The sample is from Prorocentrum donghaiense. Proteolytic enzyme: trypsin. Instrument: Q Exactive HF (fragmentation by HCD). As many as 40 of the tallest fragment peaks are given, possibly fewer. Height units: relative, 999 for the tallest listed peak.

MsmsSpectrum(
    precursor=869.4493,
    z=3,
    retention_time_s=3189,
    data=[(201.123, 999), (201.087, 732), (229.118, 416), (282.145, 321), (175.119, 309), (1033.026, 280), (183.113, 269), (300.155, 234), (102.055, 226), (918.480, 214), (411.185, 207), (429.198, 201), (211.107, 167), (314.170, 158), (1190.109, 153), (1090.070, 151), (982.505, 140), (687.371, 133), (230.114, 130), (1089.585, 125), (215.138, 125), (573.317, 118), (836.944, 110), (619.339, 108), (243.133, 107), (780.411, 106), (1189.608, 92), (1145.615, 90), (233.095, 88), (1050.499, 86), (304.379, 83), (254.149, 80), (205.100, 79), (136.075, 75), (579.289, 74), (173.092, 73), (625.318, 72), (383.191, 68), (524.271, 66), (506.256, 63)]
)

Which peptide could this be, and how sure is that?
EVAELTQYIADLDAGRIELTTER - 99%

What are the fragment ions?
| m/z | ion |
|---|---|
| 102.055 | a(1) |
| 136.075 | Imm-Y |
| 173.092 | internal AE-CO |
| 175.119 | y(1) |
| 201.087 | internal AE |
| 201.123 | a(2) |
| 211.107 | b(2)-H2O |
| 215.138 | internal LT |
| 229.118 | b(2) |
| 230.114 | internal TQ |
| 243.133 | internal EL |
| 282.145 | b(3)-H2O |
| 300.155 | b(3) |
| 314.170 | internal AEL |
| 411.185 | b(4)-H2O |
| 429.198 | b(4) |
| 506.256 | y(4) |
| 524.271 | b(5)-H2O |
| 573.317 | y(10)++ |
| 619.339 | y(5) |
| 625.318 | b(6)-H2O |
| 687.371 | y(12)++ |
| 780.411 | y(14)++ |
| 836.944 | y(15)++ |
| 918.480 | y(16)++ |
| 982.505 | y(17)++ |
| 1033.026 | y(18)++ |
| 1145.615 | y(10) |
| 1189.608 | y(21)++ |
| 1190.109 | y(21)++ isotope |

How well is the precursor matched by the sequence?
Calculation gives m/z 869.4485, hence an error of +1.0 ppm.

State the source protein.
Uncharacterized protein (PCOR1329_LOCUS46941, A0ABN9UB51, Prorocentrum cordatum), residues 611 to 633.